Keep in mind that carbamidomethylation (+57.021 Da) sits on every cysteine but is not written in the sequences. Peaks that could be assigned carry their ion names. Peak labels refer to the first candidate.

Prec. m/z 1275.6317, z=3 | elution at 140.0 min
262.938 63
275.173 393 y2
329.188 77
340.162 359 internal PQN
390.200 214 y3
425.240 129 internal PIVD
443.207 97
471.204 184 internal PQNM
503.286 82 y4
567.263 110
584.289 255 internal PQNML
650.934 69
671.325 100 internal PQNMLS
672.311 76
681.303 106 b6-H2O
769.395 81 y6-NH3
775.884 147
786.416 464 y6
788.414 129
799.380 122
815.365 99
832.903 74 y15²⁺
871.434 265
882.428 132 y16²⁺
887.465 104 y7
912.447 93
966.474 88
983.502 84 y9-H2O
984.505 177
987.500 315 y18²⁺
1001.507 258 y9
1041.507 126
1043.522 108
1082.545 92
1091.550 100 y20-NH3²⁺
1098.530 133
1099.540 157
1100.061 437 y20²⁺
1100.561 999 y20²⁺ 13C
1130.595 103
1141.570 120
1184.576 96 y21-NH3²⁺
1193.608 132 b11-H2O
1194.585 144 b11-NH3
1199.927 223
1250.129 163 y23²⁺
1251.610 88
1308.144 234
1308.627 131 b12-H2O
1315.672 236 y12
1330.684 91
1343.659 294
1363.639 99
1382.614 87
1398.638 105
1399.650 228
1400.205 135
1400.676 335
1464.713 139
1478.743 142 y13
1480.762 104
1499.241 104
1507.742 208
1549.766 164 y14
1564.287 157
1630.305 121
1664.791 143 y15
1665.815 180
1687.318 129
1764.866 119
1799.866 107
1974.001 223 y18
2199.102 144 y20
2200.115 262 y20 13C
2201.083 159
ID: EVPQNMLSQLADGGWPQPIVDAYGEKGGTPWLDQK
Reliability: 90%
Monoisotopic mass: 3823.8516 Da | Precursor mass error: +5.7 ppm | Matched intensity: 54% | Bonds covered: 14 of 34 | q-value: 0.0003 | Protein's organism: Staphylococcus aureus | Stretches of unproven order: E1-D12, G13-W15, P16-Q17, P18-I19, G24-K26, P30-W31, Q34-K35

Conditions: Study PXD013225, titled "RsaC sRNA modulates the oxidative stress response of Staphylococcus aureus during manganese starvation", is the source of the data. Source organism: Staphylococcus aureus. Cytoplasmic protein extracts from cells grown 6 h, trypsin digestion, label-free spectral count nanoLC-MS/MS (TripleTOF 5600 or Q Exactive), in triplicate. The sample was digested using trypsin.